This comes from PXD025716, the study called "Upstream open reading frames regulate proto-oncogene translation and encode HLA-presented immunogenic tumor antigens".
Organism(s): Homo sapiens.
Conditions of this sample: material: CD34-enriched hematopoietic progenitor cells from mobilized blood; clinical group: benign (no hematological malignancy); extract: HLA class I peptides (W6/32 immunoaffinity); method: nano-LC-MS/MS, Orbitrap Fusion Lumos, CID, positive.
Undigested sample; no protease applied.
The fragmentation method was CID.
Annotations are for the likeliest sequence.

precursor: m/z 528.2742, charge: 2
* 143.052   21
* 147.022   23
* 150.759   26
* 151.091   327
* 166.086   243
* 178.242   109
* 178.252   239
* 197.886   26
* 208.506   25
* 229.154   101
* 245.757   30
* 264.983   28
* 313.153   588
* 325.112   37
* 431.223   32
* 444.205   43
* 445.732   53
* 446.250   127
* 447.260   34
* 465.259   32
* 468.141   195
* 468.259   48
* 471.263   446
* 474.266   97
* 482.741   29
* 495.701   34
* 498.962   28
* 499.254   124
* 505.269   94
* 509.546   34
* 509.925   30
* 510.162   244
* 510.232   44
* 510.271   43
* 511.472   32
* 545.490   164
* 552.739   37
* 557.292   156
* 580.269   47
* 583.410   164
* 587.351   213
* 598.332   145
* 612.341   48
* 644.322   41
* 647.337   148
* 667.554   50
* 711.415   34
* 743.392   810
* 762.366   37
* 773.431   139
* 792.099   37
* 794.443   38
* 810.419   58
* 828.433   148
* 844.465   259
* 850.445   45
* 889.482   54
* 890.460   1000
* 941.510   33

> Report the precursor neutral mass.
From (m/z − 1.00728) × 2 we get 1054.534 Da.

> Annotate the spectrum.
166.086 (y1), 313.153 (y2), 444.205 (b4), 445.732 (b8^2+), 447.260 (internal LSVF), 499.254 (y4), 557.292 (b5), 612.341 (y5), 644.322 (b6), 743.392 (b7), 890.460 (b8)

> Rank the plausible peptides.
KEGELSVFF
Estimated probability: 99%

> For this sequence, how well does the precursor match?
The calculated m/z comes out at 528.2740, for an error of +0.3 ppm.

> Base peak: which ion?
m/z 890.460 is due to b8, that is, the first 8 residues (KEGELSVF), charge 1+.

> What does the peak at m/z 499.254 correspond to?
The peak at m/z 499.254 belongs to y4, i.e. the last 4 residues (SVFF), charge 1+.